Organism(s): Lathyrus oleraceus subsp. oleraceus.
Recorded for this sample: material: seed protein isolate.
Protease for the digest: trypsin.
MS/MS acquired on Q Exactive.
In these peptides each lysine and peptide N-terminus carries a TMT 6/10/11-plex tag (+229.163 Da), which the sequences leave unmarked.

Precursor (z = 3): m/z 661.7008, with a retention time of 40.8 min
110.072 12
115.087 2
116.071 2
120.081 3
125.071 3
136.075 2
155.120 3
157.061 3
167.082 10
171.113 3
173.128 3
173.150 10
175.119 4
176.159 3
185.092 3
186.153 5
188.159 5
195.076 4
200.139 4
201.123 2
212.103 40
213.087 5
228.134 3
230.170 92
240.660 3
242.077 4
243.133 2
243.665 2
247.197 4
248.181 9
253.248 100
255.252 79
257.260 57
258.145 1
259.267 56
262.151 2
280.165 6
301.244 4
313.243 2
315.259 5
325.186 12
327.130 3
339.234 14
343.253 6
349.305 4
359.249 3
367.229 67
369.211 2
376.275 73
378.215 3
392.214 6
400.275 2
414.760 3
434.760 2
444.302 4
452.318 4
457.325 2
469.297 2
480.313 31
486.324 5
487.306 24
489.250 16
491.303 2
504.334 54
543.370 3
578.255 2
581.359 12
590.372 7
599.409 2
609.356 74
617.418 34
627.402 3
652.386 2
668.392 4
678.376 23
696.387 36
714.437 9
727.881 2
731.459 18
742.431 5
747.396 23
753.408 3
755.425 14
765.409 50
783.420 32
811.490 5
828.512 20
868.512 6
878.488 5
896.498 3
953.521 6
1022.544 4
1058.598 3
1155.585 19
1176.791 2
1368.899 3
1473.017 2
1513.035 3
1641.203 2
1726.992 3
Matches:
1. HLESSIGSDPNLQK [0.99]
Formula: C80[13C]8H145N21[15N]2O28; Monoisotopic mass: 1982.0838 Da; Precursor mass error: -1.7 ppm; Explained intensity: 63%; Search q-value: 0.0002; Organism: Pisum sativum; Precursor neutral mass: 1982.081 Da; Order taken from the database: S8-D9
Labelled peaks: y1 376.275, y2 504.334, y3 617.418, y4 731.459, y5 828.512, y5^2 414.760, b1 367.229, b2 480.313, b2^2 240.660, b3 609.356, b4 696.387, b5 783.420, b5^2 392.214, b6 896.498, b7 953.521, b9 1155.585, y1-NH3 359.249, y2-H2O 486.324, y2-NH3 487.306, y3-H2O 599.409, y4-NH3 714.437, y5-NH3 811.490, b4-H2O 678.376, b5-H2O 765.409, b6-H2O 878.488, b8-H2O 1022.544, a1 339.234, a2 452.318, a3 581.359, a4 668.392, a5 755.425, a6 868.512, int IG 171.113, int SI-CO 173.128, int DP-CO 185.092, int NL-CO 200.139, int SI 201.123, int PN 212.103, int DP 213.087, int NL 228.134, int LE 243.133, int SIG 258.145, int PNL 325.186, int DPN 327.130, imm(H) 110.072, cleaved tag 230.170